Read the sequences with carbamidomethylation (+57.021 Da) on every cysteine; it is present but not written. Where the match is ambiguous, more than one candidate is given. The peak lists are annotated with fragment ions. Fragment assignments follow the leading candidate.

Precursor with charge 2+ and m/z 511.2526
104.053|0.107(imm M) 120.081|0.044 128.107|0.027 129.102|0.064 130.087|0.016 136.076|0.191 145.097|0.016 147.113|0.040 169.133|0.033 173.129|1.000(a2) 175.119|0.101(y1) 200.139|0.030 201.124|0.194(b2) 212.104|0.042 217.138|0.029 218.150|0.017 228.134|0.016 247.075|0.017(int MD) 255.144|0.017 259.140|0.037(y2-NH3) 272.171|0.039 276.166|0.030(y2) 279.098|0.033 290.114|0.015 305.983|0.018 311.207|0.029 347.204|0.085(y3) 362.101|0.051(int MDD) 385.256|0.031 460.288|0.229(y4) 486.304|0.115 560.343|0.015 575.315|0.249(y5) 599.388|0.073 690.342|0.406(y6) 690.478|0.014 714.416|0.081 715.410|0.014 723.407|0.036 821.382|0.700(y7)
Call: SLMDDLATR
Est. probability: 0.99
Theoretical neutral mass: 1020.4910 Da | Error: -0.3 ppm | Species: Clostridioides difficile | Precursor neutral mass: 1020.491 Da | Residues the ladder does not order: S1-L2
Probably co-isolated: GSYDITLPR, charge 2, m/z 511.27; its peaks: y2 272.171, y3 385.256, y4 486.304, y5 599.388, y6 714.416

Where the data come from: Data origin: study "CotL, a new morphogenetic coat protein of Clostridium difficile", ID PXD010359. The sample material stems from Clostridioides difficile 630. The sample: strain: 630; material: spores; extract: total spore proteins, urea 8 M. The protease used was trypsin. Instrument: Q Exactive HF; fragmentation: HCD.